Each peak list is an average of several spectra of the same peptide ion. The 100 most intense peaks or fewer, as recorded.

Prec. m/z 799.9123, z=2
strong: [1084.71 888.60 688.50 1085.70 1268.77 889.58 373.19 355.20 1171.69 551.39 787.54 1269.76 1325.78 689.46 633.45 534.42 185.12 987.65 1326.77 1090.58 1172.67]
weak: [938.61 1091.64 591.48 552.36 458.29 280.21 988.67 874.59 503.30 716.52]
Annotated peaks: 1084.71 = y10+; 888.60 = y8+; 688.50 = y6+; 1085.70 = y10+ 13C; 1268.77 = y12+; 889.58 = y8+ 13C; 1171.69 = y11+; 551.39 = y5+; 787.54 = y7+; 1269.76 = y12+ 13C; 1325.78 = y13+; 689.46 = y6+ 13C; 534.42 = y5-NH3+; 987.65 = y9+; 1326.77 = y13+ 13C; 1172.67 = y11+ 13C; 552.36 = y5+ 13C; 988.67 = y9+ 13C
What it could be:
1. GSEGPSPVTVHVTGFK (confidence 99%)
Elemental formula: C71H111N19O23 | Theoretical neutral mass: 1597.8100 Da | Cleavages seen: 9 of 15 | Order not fixed by the main ion series: G1-E3, V12-K16

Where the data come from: In terms of species, the sample is from Zea mays. The peptide ions were fragmented by HCD. Fragments were measured at unit resolution, so match them within 0.5 m/z.